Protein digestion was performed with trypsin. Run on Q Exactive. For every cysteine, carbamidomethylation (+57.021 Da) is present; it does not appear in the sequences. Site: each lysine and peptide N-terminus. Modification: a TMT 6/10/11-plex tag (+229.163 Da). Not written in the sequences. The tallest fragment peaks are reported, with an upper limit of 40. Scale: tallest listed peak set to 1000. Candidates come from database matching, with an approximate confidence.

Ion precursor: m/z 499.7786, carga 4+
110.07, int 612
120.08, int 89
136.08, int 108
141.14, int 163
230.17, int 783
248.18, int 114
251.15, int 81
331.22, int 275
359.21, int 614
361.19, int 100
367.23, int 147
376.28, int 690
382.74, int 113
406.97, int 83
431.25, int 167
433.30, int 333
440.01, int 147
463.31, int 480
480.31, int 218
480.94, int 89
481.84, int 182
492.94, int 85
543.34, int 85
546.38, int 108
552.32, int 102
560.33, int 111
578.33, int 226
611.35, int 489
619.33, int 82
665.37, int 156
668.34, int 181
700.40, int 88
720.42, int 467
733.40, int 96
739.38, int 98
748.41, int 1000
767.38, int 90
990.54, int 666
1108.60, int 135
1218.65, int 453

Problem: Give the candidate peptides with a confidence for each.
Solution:
#1 HLMHLELDISDSK: 99%

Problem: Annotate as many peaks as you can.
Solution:
imm(H)	110.07
tag ion	230.17
int HL	251.15
b1	367.23
y1	376.28
b5 2+	431.25
y2	463.31
b2	480.31
b7 2+	552.32
y3-H2O	560.33
y3	578.33
b3	611.35
y4	665.37
a4	720.42
b4	748.41
b6	990.54
b8	1218.65